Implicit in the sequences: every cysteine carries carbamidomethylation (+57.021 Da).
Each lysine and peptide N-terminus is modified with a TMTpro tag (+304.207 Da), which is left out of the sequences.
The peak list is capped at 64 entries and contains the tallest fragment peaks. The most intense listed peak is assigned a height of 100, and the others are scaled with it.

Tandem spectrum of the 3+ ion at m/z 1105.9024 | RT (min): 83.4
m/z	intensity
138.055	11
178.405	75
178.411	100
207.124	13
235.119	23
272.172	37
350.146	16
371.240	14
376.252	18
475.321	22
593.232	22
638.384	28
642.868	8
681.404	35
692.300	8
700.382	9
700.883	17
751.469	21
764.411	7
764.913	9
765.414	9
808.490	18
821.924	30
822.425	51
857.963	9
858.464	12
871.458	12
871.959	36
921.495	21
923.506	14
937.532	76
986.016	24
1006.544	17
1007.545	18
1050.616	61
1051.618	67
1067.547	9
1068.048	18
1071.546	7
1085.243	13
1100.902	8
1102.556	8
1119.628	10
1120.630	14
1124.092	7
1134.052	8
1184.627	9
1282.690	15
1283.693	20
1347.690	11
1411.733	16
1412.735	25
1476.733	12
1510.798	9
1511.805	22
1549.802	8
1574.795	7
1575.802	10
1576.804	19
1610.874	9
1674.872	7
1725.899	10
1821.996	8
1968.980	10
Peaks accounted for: 272.172 y2 +PR; 371.240 y3 +V; 681.404 y6 +PNV; 923.506 y8 +NQ; 1574.795 y13; 376.252 b1 +A; 475.321 b2 +V; 638.384 b3 +Y; 751.469 b4 +L; 808.490 b5 +G; 937.532 b6 +E; 1050.616 b7 +L; 642.868 b9^2+ +PH; 700.382 b10^2+ +D; 764.411 b11^2+ +Q; 821.924 b12^2+ +D; 871.458 b13^2+ +V; 1006.544 y9-CH4SO; 1119.628 y10-CH4SO; 1282.690 y11-CH4SO; 1411.733 y12-CH4SO; 1510.798 b11-NH3; 350.146 PHD internal; 593.232 PHDQD internal; 692.300 PHDQDV internal; 764.913 b11^2+ M+1; 765.414 b11^2+ M+2; 822.425 b12^2+ M+1; 1007.545 y9-CH4SO M+1; 1051.618 b7 M+1; 1120.630 y10-CH4SO M+1; 1283.693 y11-CH4SO M+1; 1412.735 y12-CH4SO M+1; 1575.802 y13 M+1
Best candidate: AVYLGELPHDQDVVEYIM(ox)NQPNVVPR (very high)
Modifications: oxidation on M18
Precursor mass error: -2.3 ppm
Matched intensity: 58%
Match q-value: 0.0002
Protein match: UDP-glucose:glycoprotein glucosyltransferase 1 (UGGT1, Q9NYU2)

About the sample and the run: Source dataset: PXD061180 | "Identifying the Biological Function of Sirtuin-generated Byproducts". Sample origin: Homo sapiens. Sample conditions: strain: HCT116; material: cell lysate; extract: soluble fraction after 48-58 °C heat gradient; multiplexed treatments: water control, O-acetyl-ADP-ribose, ADP-ribose, nicotinamide, NAD, AMP (1 mM each). Enzyme used for proteolysis: trypsin. Mass spectrometer: Orbitrap Fusion Lumos. Fragmentation method: HCD.